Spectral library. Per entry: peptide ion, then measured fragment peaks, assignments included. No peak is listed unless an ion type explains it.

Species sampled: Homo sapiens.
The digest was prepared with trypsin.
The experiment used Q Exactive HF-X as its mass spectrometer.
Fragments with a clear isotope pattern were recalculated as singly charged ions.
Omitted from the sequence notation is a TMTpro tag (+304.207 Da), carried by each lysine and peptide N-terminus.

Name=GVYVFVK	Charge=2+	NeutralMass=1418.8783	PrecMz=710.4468
| MZ | I | annotation |
| --- | --- | --- |
| 263.139 | 0.076 | internal VY |
| 305.214 | 0.378 | tag ion |
| 362.236 | 0.427 | b1 |
| 410.207 | 0.061 | internal YVF |
| 433.310 | 0.305 | a2 |
| 451.320 | 0.894 | y1 |
| 461.305 | 0.669 | b2 |
| 550.389 | 0.345 | y2 |
| 596.373 | 0.169 | a3 |
| 624.368 | 1.000 | b3 |
| 695.442 | 0.242 | a4 |
| 697.458 | 0.660 | y3 |
| 723.437 | 0.898 | b4 |
| 796.525 | 0.182 | y4 |
| 842.509 | 0.148 | a5 |
| 870.505 | 0.644 | b5 |
| 959.589 | 0.197 | y5 |
| 969.573 | 0.287 | b6 |
| 1419.883 | 0.416 | parent |
//
Certainty: firm

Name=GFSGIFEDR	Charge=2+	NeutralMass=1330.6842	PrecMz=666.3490
| MZ | I | annotation |
| --- | --- | --- |
| 112.087 | 0.085 | imm. R-17 |
| 120.081 | 0.406 | imm. F |
| 158.093 | 0.163 | y1-17 |
| 175.119 | 1.000 | y1 |
| 273.119 | 0.150 | y2-17 |
| 290.146 | 0.281 | y2 |
| 292.130 | 0.036 | internal FSG |
| 305.214 | 0.185 | tag ion |
| 362.236 | 0.074 | b1 |
| 549.230 | 0.048 | y4-17 |
| 566.257 | 0.045 | y4 |
| 596.335 | 0.043 | b3 |
| 653.359 | 0.214 | b4 |
| 736.361 | 0.046 | y6 |
| 738.448 | 0.096 | a5 |
| 766.444 | 0.128 | b5 |
| 823.394 | 0.050 | y7 |
| 1331.693 | 0.102 | parent |
//
Certainty: firm

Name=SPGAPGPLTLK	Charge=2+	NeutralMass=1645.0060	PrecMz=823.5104
| MZ | I | annotation |
| --- | --- | --- |
| 155.081 | 0.072 | internal PG |
| 305.214 | 0.349 | tag ion |
| 364.252 | 0.164 | a1 |
| 365.218 | 0.097 | internal PGPL |
| 392.247 | 0.857 | b1 |
| 451.320 | 0.567 | y1 |
| 466.266 | 0.065 | internal PGPLT |
| 546.321 | 0.260 | b3 |
| 564.405 | 0.267 | y2 |
| 589.364 | 0.315 | a4 |
| 617.359 | 0.615 | b4 |
| 665.453 | 0.309 | y3 |
| 1011.652 | 0.067 | y7-18 |
| 1029.663 | 1.000 | y7 |
//
Certainty: firm

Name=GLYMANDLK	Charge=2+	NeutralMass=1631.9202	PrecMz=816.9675
| MZ | I | annotation |
| --- | --- | --- |
| 136.076 | 0.126 | imm. Y |
| 305.215 | 0.606 | tag ion |
| 362.236 | 0.341 | b1 |
| 447.326 | 0.188 | a2 |
| 451.321 | 1.000 | y1 |
| 475.321 | 0.409 | b2 |
| 564.405 | 0.507 | y2 |
| 610.392 | 0.165 | a3 |
| 638.385 | 0.561 | b3 |
| 679.432 | 0.121 | y3 |
| 769.426 | 0.406 | b4 |
| 776.449 | 0.130 | y4-17 |
| 793.476 | 0.188 | y4 |
| 807.971 | 0.114 | parent-18(2+) |
| 840.464 | 0.219 | b5 |
| 864.513 | 0.232 | y5 |
| 995.553 | 0.135 | y6 |
| 1069.533 | 0.624 | b7 |
| 1182.616 | 0.146 | b8 |
//
Certainty: firm